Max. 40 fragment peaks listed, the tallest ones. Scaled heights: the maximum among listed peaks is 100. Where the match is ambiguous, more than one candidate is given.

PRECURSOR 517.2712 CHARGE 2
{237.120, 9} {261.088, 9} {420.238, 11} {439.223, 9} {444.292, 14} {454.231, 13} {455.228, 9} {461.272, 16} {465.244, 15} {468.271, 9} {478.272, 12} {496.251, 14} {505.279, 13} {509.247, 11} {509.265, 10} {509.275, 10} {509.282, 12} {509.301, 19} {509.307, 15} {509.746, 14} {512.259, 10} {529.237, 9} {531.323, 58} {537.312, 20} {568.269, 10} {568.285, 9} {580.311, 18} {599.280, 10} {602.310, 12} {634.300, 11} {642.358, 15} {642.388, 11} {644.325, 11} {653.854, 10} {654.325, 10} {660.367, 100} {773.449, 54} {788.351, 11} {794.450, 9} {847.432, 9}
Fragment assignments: 444.292 y4, 531.323 y5, 660.367 y6, 773.449 y7, 261.088 b2, 642.358 y6-H2O
Best candidate: EMIESGVIR
How sure: 99%
Alternative assignments: none
PTMs: none
Precursor mass error: +0.5 ppm
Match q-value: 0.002
Organism: Phocaeicola dorei

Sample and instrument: The sample analysed here came from Phocaeicola dorei CL02T00C15. Recorded for this sample: strain: CL02T00C15; medium: SAB+ broth. Digestion: trypsin. Mass spectrometer: timsTOF Pro.